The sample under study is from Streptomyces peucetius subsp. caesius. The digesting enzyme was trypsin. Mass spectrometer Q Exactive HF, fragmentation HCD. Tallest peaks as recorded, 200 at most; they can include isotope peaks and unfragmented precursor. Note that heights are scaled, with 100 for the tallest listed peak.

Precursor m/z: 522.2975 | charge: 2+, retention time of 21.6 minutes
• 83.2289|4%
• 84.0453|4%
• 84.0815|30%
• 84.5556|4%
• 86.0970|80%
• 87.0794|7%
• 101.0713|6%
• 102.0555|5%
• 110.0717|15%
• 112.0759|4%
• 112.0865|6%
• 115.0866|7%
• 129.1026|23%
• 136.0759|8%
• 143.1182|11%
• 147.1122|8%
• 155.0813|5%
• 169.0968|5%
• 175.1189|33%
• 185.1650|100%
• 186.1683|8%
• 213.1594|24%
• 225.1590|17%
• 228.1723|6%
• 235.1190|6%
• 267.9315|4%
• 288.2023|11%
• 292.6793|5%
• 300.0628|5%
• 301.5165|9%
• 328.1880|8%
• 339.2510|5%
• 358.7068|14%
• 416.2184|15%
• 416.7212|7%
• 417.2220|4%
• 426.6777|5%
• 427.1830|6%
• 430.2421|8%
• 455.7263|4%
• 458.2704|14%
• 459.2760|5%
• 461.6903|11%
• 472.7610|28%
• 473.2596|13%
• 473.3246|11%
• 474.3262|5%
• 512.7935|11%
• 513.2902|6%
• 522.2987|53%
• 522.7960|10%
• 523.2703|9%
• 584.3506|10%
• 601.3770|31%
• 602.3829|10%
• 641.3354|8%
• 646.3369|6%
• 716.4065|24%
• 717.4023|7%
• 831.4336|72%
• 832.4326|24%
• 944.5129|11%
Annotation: 175.1189 = y1 +R | 288.2023 = y2 +L | 473.3246 = y4 +GK | 601.3770 = y5 +Q | 716.4065 = y6 +D | 358.7068 = y6++ | 831.4336 = y7 +D | 416.2184 = y7++ | 944.5129 = y8 +L | 472.7610 = y8++ | 213.1594 = b2 +VL | 328.1880 = b3 +D | 584.3506 = y5-NH3 | 292.6793 = y5-NH3++ | 185.1650 = a2 | 522.2987 = prec++ | 84.0453 = imm Q-NH3 | 84.0815 = imm K-NH3 | 86.0970 = imm L/I | 101.0713 = imm Q | 112.0865 = imm R-NH3 | 186.1683 = a2 13C | 416.7212 = y7++ 13C | 417.2220 = y7++ 13C2 | 473.2596 = y8++ 13C | 474.3262 = y4 13C | 522.7960 = prec++ 13C | 602.3829 = y5 13C | 832.4326 = y7 13C
Peptide matches:
#1 VLDDQGKLR, 99%
Modifications: none | Monoisotopic mass: 1042.5771 Da | Intensity explained: 72% | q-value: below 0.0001 | Species: Streptomyces peucetius | Precursor neutral mass: 1042.580 Da | Order not fixed by the main ion series: G6-K7